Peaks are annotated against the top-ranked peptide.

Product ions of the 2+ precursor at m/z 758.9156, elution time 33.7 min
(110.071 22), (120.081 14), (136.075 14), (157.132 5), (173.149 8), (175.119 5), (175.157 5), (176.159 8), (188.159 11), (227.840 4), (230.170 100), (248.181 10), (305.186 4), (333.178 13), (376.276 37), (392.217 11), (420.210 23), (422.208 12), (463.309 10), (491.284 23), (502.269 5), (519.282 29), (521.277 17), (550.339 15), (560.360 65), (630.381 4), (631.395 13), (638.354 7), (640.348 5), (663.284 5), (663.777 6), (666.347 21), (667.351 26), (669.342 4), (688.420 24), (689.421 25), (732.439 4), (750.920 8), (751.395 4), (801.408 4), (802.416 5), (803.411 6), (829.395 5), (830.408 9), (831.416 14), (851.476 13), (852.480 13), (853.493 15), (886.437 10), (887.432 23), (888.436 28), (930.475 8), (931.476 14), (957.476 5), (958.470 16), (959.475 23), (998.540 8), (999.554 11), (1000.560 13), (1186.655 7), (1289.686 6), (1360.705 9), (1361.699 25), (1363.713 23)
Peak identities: y1+ (376.276) | y2+ (463.309) | y3+ (560.360) | y4+ (631.395) | y5+ (688.420) | y6+ (851.476) | y7+ (998.540) | b1+ (333.178) | b2+ (420.210) | b3+ (519.282) | b4+ (666.347) | b6+ (886.437) | b7+ (957.476) | a1+ (305.186) | a2+ (392.217) | a3+ (491.284) | a4+ (638.354) | immonium F (120.081) | immonium Y (136.075) | intact tag (230.170) | y6+ isotope (852.480)
Possible identities:
- [TMT6plex]-CSVFYGAPSK[TMT6plex], 0.99
Modifications: a TMT 6/10/11-plex tag on the N-terminus and a TMT 6/10/11-plex tag on K10
Monoisotopic mass: 1515.8161 Da
Mass error: +0.3 ppm
Intensity explained: 49%
Backbone bonds with an ion: 9 of 9

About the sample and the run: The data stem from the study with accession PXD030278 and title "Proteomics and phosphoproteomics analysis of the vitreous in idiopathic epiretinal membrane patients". Sampled organism(s): Homo sapiens. Recorded for this sample: material: vitreous humor. Digestion was done with trypsin. The mass spectrometer used was Orbitrap Exploris 480, with HCD as the fragmentation method.